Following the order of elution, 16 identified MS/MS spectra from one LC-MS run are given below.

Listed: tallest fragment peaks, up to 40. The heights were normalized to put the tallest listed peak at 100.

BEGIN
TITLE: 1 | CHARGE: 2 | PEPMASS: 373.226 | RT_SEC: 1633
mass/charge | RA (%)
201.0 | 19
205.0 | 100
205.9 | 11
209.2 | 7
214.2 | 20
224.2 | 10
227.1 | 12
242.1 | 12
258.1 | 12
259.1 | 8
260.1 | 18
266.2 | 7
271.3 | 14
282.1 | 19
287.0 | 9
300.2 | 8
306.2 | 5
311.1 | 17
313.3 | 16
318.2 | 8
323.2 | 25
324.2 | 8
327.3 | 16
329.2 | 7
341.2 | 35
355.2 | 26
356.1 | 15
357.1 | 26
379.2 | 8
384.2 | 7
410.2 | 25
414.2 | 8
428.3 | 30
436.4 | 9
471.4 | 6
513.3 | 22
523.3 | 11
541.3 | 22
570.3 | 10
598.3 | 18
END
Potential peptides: {"KIVSLGE": "very strong, 98%"}
Formula: C33H60N8O11
Monoisotopic mass: 744.4382 Da
Matched intensity: 50%
Bonds covered: 5 of 6
Order not fixed by the main ion series: K1-I2
Interpreted peaks: 205.0 -> y(2) | 214.2 -> a(2) | 224.2 -> b(2)-H2O | 242.1 -> b(2) | 313.3 -> a(3) | 318.2 -> y(3) | 323.2 -> b(3)-H2O | 341.2 -> b(3) | 410.2 -> b(4)-H2O | 428.3 -> b(4) | 523.3 -> b(5)-H2O | 541.3 -> b(5) | 598.3 -> b(6)

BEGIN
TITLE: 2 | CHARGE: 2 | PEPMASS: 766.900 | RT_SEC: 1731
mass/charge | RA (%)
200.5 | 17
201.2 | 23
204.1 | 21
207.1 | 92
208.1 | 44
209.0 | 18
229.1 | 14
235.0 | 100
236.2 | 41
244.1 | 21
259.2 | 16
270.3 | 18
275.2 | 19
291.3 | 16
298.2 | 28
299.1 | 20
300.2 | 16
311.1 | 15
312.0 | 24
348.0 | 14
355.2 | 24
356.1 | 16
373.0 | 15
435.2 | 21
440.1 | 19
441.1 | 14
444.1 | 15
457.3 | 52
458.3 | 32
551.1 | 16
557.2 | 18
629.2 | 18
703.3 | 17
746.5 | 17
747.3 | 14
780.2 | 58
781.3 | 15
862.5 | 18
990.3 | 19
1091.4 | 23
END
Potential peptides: {"LRDGDIITVDGSSGK": "strong, 90%"}
Formula: C63H109N19O25
Monoisotopic mass: 1531.7842 Da
Matched intensity: 6%
Bonds covered: 3 of 14
Order not fixed by the main ion series: L1-D5, I6-D10, G11-S13, G14-K15
Interpreted peaks: 204.1 -> y(2) | 435.2 -> y(5) | 557.2 -> b(5)

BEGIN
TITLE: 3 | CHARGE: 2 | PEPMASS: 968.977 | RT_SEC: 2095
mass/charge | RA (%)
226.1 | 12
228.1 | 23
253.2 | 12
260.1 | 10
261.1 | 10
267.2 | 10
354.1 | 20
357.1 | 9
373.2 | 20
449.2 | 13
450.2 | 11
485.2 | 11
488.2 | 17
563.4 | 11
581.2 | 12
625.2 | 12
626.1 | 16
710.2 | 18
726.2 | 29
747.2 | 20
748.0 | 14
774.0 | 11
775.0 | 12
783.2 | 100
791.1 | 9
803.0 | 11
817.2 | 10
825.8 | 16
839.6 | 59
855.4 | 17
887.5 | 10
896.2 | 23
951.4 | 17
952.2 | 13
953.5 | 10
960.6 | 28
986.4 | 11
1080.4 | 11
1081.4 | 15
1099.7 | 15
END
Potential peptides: {"LNESHEELQMTHDLLK": "very strong, 99%"}
Formula: C82H133N23O29S
Monoisotopic mass: 1935.9360 Da
Matched intensity: 53%
Bonds covered: 11 of 15
Order not fixed by the main ion series: L1-N2, E7-Q9, L15-K16
Interpreted peaks: 228.1 -> b(2) | 260.1 -> y(2) | 357.1 -> b(3) | 373.2 -> y(3) | 488.2 -> y(4) | 581.2 -> b(5) | 625.2 -> y(5) | 710.2 -> b(6) | 726.2 -> y(6) | 747.2 -> y(12)++ | 783.2 -> b(13)++ | 839.6 -> b(14)++ or b(7) | 855.4 -> y(14)++ | 1080.4 -> b(9) | 1081.4 -> y(9)-NH3

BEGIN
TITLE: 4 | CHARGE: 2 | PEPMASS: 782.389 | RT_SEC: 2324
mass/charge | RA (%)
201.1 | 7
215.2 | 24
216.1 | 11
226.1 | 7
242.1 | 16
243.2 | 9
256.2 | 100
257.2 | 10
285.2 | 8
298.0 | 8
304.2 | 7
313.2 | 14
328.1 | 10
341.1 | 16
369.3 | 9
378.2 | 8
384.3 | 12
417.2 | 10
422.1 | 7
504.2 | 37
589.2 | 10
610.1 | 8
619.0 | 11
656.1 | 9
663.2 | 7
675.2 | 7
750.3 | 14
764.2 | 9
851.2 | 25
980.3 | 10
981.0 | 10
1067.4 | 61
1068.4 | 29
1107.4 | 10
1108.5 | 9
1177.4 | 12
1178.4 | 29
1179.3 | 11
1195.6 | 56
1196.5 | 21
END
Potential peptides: {"ALAIQSETMDSIER": "very strong, 99%"}
Formula: C64H110N18O25S
Monoisotopic mass: 1562.7610 Da
Matched intensity: 65%
Bonds covered: 9 of 13
Order not fixed by the main ion series: A1-A3, M9-D10, E13-R14
Interpreted peaks: 256.2 -> b(3) | 304.2 -> y(2) | 341.1 -> a(4) | 369.3 -> b(4) | 417.2 -> y(3) | 504.2 -> y(4) | 750.3 -> y(6) | 851.2 -> y(7) | 980.3 -> y(8) | 1067.4 -> y(9) | 1068.4 -> y(9) isotope | 1177.4 -> y(10)-H2O | 1178.4 -> y(10)-NH3 | 1179.3 -> y(10)-NH3 isotope | 1195.6 -> y(10) | 1196.5 -> y(10) isotope

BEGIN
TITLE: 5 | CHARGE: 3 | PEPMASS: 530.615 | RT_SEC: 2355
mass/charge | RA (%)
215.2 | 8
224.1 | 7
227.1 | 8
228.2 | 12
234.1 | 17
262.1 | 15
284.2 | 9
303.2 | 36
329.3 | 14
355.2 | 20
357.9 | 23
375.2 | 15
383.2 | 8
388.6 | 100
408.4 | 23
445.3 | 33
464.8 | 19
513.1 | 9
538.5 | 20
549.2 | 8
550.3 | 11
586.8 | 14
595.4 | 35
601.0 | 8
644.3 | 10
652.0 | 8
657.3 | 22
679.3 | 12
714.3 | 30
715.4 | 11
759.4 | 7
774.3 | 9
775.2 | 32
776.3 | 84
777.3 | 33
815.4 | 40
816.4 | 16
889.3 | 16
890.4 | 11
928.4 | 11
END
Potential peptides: {"ESAINFLTGPAADKR": "very strong, 99%"}
Formula: C69H112N20O23
Monoisotopic mass: 1588.8209 Da
Matched intensity: 56%
Bonds covered: 8 of 14
Order not fixed by the main ion series: E1-A3, P10-D13, K14-R15
Interpreted peaks: 303.2 -> y(2) | 329.3 -> y(6)++ | 357.9 -> y(7)++ | 383.2 -> b(4)-H2O | 388.6 -> b(7)++ | 408.4 -> y(8)++ | 464.8 -> y(9)++ | 538.5 -> y(10)++ | 595.4 -> y(11)++ | 644.3 -> b(6)-H2O or b(13)++ | 652.0 -> y(12)++ | 657.3 -> y(6) | 714.3 -> y(7) | 715.4 -> y(7) isotope | 775.2 -> b(7) | 815.4 -> y(8) | 816.4 -> y(8) isotope | 928.4 -> y(9)

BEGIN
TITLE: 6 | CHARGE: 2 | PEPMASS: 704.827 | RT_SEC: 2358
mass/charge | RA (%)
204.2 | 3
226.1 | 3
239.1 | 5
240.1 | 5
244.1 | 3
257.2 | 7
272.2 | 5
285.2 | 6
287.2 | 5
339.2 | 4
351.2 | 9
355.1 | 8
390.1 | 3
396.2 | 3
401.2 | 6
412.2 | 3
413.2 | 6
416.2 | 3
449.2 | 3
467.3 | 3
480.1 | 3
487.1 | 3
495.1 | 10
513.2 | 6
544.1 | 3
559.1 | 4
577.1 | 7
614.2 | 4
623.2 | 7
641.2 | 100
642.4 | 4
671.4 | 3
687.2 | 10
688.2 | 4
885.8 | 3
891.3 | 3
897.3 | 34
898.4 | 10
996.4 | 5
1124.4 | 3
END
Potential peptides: {"EC[Carbamidomethyl]EVLQM[Oxidation]LADGK": "strong, 90%"}
Formula: C57H97N15O22S2
Monoisotopic mass: 1407.6374 Da
Matched intensity: 6%
Bonds covered: 3 of 11
Order not fixed by the main ion series: E1-V4, L5-L8, A9-D10, G11-K12
Interpreted peaks: 204.2 -> y(2) | 272.2 -> b(2)-H2O | 390.1 -> y(4) | 401.2 -> b(3)-H2O | 891.3 -> y(8)

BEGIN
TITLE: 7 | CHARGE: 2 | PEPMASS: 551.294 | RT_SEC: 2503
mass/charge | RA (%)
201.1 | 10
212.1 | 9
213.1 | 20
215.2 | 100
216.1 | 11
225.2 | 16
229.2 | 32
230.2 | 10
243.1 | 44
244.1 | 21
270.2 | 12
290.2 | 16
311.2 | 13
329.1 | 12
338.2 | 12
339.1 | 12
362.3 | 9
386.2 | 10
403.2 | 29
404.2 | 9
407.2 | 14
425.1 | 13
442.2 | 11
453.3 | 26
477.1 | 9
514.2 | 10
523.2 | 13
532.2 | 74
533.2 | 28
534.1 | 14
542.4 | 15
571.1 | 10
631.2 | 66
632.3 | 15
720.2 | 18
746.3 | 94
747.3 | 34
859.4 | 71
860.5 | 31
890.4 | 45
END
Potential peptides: {"ELLDVELDR": "very strong, 99%"}
Formula: C47H80N12O18
Monoisotopic mass: 1100.5714 Da
Matched intensity: 69%
Bonds covered: 6 of 8
Order not fixed by the main ion series: E1-L2, D8-R9
Interpreted peaks: 215.2 -> a(2) | 225.2 -> b(2)-H2O | 243.1 -> b(2) | 290.2 -> y(2) | 338.2 -> b(3)-H2O | 386.2 -> y(3)-NH3 | 403.2 -> y(3) | 404.2 -> y(3) isotope | 453.3 -> b(4)-H2O | 514.2 -> y(4)-H2O | 532.2 -> y(4) | 533.2 -> y(4) isotope | 542.4 -> p-H2O++ | 631.2 -> y(5) | 632.3 -> y(5) isotope | 746.3 -> y(6) | 747.3 -> y(6) isotope | 859.4 -> y(7) | 860.5 -> y(7) isotope

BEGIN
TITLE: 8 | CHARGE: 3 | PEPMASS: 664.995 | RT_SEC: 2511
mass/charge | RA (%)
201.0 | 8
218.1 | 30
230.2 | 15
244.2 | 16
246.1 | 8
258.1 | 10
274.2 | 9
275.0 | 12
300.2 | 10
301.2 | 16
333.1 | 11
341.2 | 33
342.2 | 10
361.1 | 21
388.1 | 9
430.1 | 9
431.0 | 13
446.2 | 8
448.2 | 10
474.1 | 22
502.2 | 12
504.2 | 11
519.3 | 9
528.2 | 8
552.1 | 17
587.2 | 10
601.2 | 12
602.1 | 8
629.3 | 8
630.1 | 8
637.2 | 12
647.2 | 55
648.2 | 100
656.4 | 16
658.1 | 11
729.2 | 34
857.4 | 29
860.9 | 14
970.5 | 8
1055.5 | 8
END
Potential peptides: {"IC[Carbamidomethyl]SVC[Carbamidomethyl]GTTYHLVFNPPK": "strong, 90%"}
Formula: C89H137N23O25S2
Monoisotopic mass: 1991.9597 Da
Matched intensity: 25%
Bonds covered: 5 of 16
Order not fixed by the main ion series: I1-C2, V4-L11, V12-N14, P16-K17
Interpreted peaks: 244.2 -> y(2) | 246.1 -> a(2) | 274.2 -> b(2) | 333.1 -> a(3) | 341.2 -> y(3) | 361.1 -> b(3) | 647.2 -> b(11)++ | 860.9 -> y(15)++

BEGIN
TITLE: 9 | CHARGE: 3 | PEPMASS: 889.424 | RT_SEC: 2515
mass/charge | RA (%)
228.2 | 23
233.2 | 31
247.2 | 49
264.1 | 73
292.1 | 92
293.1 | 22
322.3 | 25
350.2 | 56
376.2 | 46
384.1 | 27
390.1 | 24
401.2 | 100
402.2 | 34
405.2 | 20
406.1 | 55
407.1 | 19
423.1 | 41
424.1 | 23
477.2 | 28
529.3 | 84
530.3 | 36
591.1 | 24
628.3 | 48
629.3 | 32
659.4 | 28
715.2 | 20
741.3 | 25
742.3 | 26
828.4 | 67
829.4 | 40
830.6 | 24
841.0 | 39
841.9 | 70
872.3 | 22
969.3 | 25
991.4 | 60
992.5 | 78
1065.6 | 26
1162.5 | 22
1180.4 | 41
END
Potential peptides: {"QYMYQNGTPYDTNVYSIVKPRE": "strong, 90%"}
Formula: C119H176N30O38S
Monoisotopic mass: 2665.2483 Da
Matched intensity: 50%
Bonds covered: 9 of 21
Order not fixed by the main ion series: Q1-Y2, Y4-T8, P9-V14, P20-E22
Interpreted peaks: 264.1 -> a(2) | 292.1 -> b(2) | 384.1 -> y(3)-NH3 | 401.2 -> y(3) | 402.2 -> y(3) isotope | 405.2 -> b(3)-H2O | 423.1 -> b(3) | 529.3 -> y(4) | 530.3 -> y(4) isotope | 628.3 -> y(5) | 741.3 -> y(6) | 828.4 -> y(7) | 829.4 -> y(7) isotope | 841.0 -> y(14)++ | 969.3 -> b(8)-NH3 | 991.4 -> y(8)

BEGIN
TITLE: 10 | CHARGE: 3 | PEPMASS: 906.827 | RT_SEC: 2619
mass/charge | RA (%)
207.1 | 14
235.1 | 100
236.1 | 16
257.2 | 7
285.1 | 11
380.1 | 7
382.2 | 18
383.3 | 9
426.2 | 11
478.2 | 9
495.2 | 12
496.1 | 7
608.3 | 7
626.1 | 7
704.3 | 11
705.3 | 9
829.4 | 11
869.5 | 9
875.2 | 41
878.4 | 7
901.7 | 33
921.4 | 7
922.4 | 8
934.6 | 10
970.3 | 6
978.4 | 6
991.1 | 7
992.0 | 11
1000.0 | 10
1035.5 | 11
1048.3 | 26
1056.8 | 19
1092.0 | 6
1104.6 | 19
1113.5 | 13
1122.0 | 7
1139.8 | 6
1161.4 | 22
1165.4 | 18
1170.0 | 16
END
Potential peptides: {"PHFLILNGPNVNRLGSREPEVFGR": "strong, 90%"}
Formula: C122H192N38O33
Monoisotopic mass: 2717.4514 Da
Matched intensity: 32%
Bonds covered: 6 of 23
Order not fixed by the main ion series: P1-H2, L6-E18, V21-R24
Interpreted peaks: 207.1 -> a(2) | 235.1 -> b(2) | 382.2 -> b(3) | 478.2 -> y(4) | 608.3 -> b(5) | 704.3 -> y(6) | 934.6 -> b(17)-H2O++ | 1056.8 -> b(19)++

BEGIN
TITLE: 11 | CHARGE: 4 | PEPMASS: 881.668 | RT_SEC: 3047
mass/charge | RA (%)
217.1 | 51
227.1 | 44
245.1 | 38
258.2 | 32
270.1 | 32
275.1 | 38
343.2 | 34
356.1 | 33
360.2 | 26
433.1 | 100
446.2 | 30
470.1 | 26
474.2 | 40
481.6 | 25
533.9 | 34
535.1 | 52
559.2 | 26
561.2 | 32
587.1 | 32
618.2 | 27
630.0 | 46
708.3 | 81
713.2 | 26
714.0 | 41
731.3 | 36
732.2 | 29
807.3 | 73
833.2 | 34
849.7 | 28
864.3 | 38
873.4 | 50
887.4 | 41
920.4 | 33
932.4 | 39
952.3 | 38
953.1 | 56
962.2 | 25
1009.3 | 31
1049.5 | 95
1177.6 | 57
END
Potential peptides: {"LATDC[Carbamidomethyl]GIPEENC[Carbamidomethyl]FIMDNGEVLALKGDEASVAGK": "strong, 90%"}
Formula: C148H239N39O54S3
Monoisotopic mass: 3522.6317 Da
Matched intensity: 27%
Bonds covered: 10 of 32
Order not fixed by the main ion series: L1-C5, P8-F13, D16-V20, L21-L23, G25-V30, A31-K33
Interpreted peaks: 258.2 -> a(3) | 275.1 -> y(3) | 356.1 -> y(4)-H2O | 481.6 -> y(10)++ | 561.2 -> b(5) | 618.2 -> b(6) | 630.0 -> y(13)++ | 713.2 -> b(7)-H2O | 731.3 -> b(7) | 833.2 -> y(9) | 887.4 -> y(18)++ | 952.3 -> y(19)++ | 1009.3 -> y(20)++

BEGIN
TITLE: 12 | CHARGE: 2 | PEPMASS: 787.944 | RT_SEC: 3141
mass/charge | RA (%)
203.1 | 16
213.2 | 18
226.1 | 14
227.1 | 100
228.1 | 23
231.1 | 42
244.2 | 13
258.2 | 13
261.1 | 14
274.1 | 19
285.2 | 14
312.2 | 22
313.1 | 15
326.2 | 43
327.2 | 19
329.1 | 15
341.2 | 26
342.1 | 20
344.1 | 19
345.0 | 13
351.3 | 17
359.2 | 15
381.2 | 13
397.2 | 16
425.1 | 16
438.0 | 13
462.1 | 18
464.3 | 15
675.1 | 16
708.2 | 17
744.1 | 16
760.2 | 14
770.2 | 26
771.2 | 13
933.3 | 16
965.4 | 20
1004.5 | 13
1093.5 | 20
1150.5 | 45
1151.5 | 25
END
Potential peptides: {"LLVVGGAGSLFVDEAK": "strong, 90%"}
Formula: C72H119N17O22
Monoisotopic mass: 1573.8716 Da
Matched intensity: 42%
Bonds covered: 7 of 15
Order not fixed by the main ion series: G6-A7, G8-L10, F11-V12, D13-K16
Interpreted peaks: 227.1 -> b(2) | 326.2 -> b(3) | 329.1 -> y(3)-H2O | 397.2 -> a(4) | 425.1 -> b(4) | 462.1 -> y(4) | 464.3 -> b(5)-H2O | 708.2 -> y(6) | 965.4 -> y(9) | 1093.5 -> y(11) | 1150.5 -> y(12) | 1151.5 -> y(12) isotope

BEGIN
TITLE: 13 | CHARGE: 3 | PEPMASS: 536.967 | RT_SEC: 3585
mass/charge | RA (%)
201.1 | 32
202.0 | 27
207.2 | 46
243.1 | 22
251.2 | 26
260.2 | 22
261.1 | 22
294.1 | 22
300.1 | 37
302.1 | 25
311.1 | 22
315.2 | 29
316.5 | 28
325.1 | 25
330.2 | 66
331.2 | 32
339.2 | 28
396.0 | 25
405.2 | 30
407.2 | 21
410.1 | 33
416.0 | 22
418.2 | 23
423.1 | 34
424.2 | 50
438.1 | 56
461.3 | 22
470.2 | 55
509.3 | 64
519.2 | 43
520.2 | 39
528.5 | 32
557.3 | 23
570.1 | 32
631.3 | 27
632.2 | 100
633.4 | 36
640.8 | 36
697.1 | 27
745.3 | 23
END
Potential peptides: {"SNLVFM[Oxidation]GVLPLQFK": "strong, 90%"}
Formula: C76H121N17O19S
Monoisotopic mass: 1607.8745 Da
Matched intensity: 20%
Bonds covered: 5 of 13
Order not fixed by the main ion series: S1-L3, V4-G7, P10-Q12, F13-K14
Interpreted peaks: 294.1 -> y(2) | 315.2 -> b(3) | 405.2 -> y(3)-NH3 | 423.1 -> y(7)++ | 632.2 -> y(5) | 633.4 -> y(5) isotope | 745.3 -> y(6)

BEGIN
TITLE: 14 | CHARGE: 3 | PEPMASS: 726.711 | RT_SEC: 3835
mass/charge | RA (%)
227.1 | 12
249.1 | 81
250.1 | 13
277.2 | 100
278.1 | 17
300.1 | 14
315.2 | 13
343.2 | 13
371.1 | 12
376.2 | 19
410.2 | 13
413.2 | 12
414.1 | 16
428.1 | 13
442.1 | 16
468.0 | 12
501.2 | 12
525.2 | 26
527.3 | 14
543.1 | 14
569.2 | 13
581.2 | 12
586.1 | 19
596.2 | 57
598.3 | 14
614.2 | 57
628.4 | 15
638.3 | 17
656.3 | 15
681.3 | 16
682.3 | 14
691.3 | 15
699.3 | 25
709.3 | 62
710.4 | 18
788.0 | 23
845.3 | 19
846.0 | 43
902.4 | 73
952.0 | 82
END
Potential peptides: {"FEVIDSENLREIVENMIK": "strong, 90%"}
Formula: C95H156N24O32S
Monoisotopic mass: 2177.1038 Da
Matched intensity: 39%
Bonds covered: 5 of 17
Order not fixed by the main ion series: F1-E2, E7-K18
Interpreted peaks: 249.1 -> a(2) | 277.2 -> b(2) | 376.2 -> b(3) | 691.3 -> b(6) | 788.0 -> y(13)++ | 845.3 -> y(14)++ | 902.4 -> y(15)++ | 952.0 -> y(16)++

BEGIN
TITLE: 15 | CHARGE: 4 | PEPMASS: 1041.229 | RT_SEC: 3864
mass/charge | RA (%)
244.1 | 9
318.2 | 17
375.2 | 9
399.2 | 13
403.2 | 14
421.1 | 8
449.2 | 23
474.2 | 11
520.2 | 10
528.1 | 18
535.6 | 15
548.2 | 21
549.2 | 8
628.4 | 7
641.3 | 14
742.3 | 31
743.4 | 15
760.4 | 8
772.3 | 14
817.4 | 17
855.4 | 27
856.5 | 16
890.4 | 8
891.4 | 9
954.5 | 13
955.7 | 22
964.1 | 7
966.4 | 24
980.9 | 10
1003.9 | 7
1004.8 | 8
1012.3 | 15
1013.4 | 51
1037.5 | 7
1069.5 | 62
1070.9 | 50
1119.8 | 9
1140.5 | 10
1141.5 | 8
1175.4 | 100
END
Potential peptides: {"NETQIHTHM[Oxidation]C[Carbamidomethyl]YSNFEDIVDTINDLDADVITIEHSR": "strong, 90%"}
Formula: C175H269N49O65S2
Monoisotopic mass: 4160.8692 Da
Matched intensity: 44%
Bonds covered: 13 of 34
Order not fixed by the main ion series: N1-F14, E15-D16, D19-L24, H33-R35
Interpreted peaks: 244.1 -> b(2) or y(2)-H2O | 399.2 -> y(3) | 528.1 -> y(4) | 628.4 -> y(11)++ | 641.3 -> y(5) | 742.3 -> y(6) | 743.4 -> y(6) isotope | 855.4 -> y(7) | 856.5 -> y(7) isotope | 890.4 -> b(14)++ | 954.5 -> y(8) | 964.1 -> y(17)++ | 1012.3 -> b(16)++ | 1013.4 -> y(18)++ | 1069.5 -> y(9) | 1140.5 -> y(10) | 1141.5 -> y(10) isotope

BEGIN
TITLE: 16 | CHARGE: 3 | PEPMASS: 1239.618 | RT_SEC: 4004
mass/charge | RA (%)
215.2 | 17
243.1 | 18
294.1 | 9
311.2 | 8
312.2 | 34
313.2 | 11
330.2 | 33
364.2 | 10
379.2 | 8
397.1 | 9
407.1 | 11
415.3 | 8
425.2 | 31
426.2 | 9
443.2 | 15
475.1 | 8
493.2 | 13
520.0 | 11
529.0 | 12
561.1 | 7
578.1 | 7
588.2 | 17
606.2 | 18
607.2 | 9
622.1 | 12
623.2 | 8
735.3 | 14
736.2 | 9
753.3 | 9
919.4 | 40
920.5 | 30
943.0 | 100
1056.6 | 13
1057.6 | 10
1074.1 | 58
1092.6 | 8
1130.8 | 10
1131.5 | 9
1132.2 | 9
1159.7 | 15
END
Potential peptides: {"ELSLYFLQELGYDFDGGRLDETVHPFATTLNR": "strong, 90%"}
Formula: C169H250N42O53
Monoisotopic mass: 3715.8158 Da
Matched intensity: 62%
Bonds covered: 9 of 31
Order not fixed by the main ion series: E1-L2, L7-Y12, D13-D15, G16-V23, P25-R32
Interpreted peaks: 215.2 -> a(2) | 243.1 -> b(2) | 312.2 -> b(3)-H2O | 330.2 -> b(3) | 415.3 -> a(4) | 425.2 -> b(4)-H2O | 426.2 -> b(4)-H2O isotope | 443.2 -> b(4) | 529.0 -> y(9)++ | 588.2 -> b(5)-H2O | 606.2 -> b(5) | 607.2 -> b(5) isotope | 735.3 -> b(6)-H2O | 736.2 -> b(6)-H2O isotope | 753.3 -> b(6) | 919.4 -> y(8) | 943.0 -> y(17)++ | 1056.6 -> y(9) | 1057.6 -> y(9) isotope | 1131.5 -> y(20)++

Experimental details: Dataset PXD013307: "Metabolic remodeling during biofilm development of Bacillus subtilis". Species of origin: Bacillus subtilis subsp. subtilis NCIB 3610 = ATCC 6051 = DSM 10. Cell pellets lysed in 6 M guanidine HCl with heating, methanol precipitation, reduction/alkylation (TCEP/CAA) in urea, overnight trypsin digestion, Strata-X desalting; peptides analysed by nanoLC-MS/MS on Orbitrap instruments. Sample details: strain: NCIB 3610; material: pellicle biofilm cells; time: 32 h. The protease here was trypsin. These are HCD spectra. The fragment scans are low resolution (about ±0.5 m/z).